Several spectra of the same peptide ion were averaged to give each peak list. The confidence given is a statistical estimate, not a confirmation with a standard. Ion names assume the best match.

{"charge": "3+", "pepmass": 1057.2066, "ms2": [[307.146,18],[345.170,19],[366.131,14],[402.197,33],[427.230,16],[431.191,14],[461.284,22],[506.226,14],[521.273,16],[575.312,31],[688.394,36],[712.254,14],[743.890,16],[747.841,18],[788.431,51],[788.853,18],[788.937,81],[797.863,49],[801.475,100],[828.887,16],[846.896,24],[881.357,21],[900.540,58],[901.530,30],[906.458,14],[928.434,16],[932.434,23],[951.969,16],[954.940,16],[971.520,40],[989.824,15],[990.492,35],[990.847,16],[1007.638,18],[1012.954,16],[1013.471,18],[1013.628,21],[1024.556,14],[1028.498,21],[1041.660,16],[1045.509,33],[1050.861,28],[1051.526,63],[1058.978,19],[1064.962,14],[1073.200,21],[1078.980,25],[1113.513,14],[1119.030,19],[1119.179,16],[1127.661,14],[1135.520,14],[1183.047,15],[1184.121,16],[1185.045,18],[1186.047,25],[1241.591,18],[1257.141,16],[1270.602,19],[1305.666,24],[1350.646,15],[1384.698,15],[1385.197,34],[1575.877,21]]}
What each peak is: {"575.312": "y5", "688.394": "y6 +L", "801.475": "y7 +L", "900.540": "y8 +V", "1013.628": "y9 +L", "1127.661": "y10 +N", "1575.877": "y14", "788.431": "y14^2", "1305.666": "y22^2", "1384.698": "y24^2 +SA", "989.824": "y26^3 +QA", "402.197": "b4", "797.863": "b14^2", "1078.980": "b19^2", "1135.520": "b20^2 +L", "1185.045": "b21^2 +V", "1241.591": "b22^2 +L", "788.853": "b14-H2O^2", "1012.954": "b18-H2O^2", "1051.526": "parent-NH3^3", "788.937": "y14^2 iso1", "901.530": "y8 iso1", "1013.471": "b18-H2O^2 iso1", "1385.197": "y24^2 iso1"}
Candidate sequences:
1) TTQASATEYYLHDLPSTYNLVLLDVVSR | probable
Mods: none | Share of listed intensity explained: 51% | Bond coverage: 10 of 27 | Residues whose order the peaks leave open: Q3-A4, S5-A6, T7-L14, P15-Y18, D24-R28

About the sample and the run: The sample is from Zea mays. Fragmented by CID.